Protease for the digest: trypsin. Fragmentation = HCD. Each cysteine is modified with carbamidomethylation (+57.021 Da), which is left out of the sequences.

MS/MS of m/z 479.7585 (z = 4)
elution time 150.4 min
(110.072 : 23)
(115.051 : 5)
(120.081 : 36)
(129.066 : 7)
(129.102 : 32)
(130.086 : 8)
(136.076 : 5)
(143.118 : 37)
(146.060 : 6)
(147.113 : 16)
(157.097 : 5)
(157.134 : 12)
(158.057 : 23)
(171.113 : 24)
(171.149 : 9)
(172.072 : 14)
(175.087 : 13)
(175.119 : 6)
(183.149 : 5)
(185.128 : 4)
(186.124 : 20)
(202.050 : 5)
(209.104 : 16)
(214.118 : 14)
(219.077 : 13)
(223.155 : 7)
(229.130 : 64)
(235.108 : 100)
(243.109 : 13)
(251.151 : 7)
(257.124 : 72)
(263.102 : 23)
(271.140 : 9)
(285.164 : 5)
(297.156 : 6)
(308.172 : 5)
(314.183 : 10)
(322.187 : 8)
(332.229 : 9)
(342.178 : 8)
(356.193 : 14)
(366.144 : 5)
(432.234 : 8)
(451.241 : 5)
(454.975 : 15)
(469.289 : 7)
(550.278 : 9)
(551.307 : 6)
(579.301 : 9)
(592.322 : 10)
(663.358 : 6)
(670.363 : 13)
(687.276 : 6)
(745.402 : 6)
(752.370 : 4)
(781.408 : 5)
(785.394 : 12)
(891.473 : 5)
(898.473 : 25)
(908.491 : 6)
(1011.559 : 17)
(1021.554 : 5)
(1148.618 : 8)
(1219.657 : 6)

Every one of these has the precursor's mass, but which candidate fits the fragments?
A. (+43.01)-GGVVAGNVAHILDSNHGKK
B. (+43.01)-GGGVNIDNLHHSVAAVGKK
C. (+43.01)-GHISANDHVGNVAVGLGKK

A fits best. How many b and y ions match? 14 for A, 4 for B and 3 for C.

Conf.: 99%
Peaks accounted for:
110.072: imm(H)
129.102: y1-H2O
130.086: y1-NH3
147.113: y1
158.057: b2
229.130: a3
243.109: AGN internal
257.124: b3
271.140: GNV internal
308.172: VAH internal
322.187: AHI internal
332.229: y3
342.178: VAGN internal
356.193: b4
469.289: y4
670.363: y6
745.402: y14^2
785.394: y7
898.473: y8
908.491: y18^2
1011.559: y9
1148.618: y10
1219.657: y11